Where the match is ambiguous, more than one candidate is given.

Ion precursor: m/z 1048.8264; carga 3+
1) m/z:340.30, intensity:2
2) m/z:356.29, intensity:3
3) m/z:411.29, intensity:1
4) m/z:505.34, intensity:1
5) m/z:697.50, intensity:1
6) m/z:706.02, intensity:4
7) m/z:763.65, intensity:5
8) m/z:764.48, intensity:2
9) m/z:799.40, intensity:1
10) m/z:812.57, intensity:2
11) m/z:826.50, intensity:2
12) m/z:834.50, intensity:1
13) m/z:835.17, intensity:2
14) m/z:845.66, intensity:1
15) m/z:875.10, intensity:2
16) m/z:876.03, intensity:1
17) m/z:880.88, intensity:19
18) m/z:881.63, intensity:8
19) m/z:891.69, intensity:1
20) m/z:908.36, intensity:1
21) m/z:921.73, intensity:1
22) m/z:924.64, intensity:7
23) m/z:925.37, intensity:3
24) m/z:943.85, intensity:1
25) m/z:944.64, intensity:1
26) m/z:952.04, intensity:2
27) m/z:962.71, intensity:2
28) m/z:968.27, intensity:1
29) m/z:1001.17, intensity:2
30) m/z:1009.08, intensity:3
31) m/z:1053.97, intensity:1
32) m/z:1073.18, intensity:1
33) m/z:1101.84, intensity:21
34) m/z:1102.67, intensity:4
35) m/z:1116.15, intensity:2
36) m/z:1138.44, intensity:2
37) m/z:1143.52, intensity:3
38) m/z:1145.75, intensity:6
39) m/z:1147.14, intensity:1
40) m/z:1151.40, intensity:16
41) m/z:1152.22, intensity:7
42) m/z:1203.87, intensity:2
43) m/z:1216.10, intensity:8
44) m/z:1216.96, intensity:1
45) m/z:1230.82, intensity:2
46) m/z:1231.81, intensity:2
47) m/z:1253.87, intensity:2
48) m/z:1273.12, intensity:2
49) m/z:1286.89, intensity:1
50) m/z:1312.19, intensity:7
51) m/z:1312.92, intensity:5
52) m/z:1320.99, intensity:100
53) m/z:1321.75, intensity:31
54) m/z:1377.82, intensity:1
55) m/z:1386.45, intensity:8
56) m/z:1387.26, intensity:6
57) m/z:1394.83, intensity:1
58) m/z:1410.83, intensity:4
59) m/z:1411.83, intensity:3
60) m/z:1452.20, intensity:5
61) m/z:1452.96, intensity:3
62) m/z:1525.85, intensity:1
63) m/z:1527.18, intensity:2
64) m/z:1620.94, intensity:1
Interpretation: ELMMPLEVGENSFAAN(+0.98)GQATHGNLFYFR
Confidence: likely, 80%
Close rivals: anything else - unlikely, 20%
Marked peaks: [(356.29, "b3-H2O"), (706.02, "y12^2"), (763.65, "y13^2"), (880.88, "y24^3"), (924.64, "y25^3"), (925.37, "b8-H2O"), (1101.84, "y20^2"), (1143.52, "b22^2"), (1151.40, "y21^2"), (1320.99, "y24^2"), (1386.45, "y25^2"), (1410.83, "y12"), (1411.83, "y12 M+1")]

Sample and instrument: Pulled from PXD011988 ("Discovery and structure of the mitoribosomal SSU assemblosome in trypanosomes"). The origin of the sample is Trypanosoma brucei brucei TREU927. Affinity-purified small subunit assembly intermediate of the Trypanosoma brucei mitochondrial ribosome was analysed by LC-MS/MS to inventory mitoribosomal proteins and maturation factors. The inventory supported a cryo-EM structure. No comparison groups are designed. The peptides come from proteins digested with trypsin. The instrument was LTQ Orbitrap Elite. Fragments were measured at unit resolution, so match them within 0.5 m/z.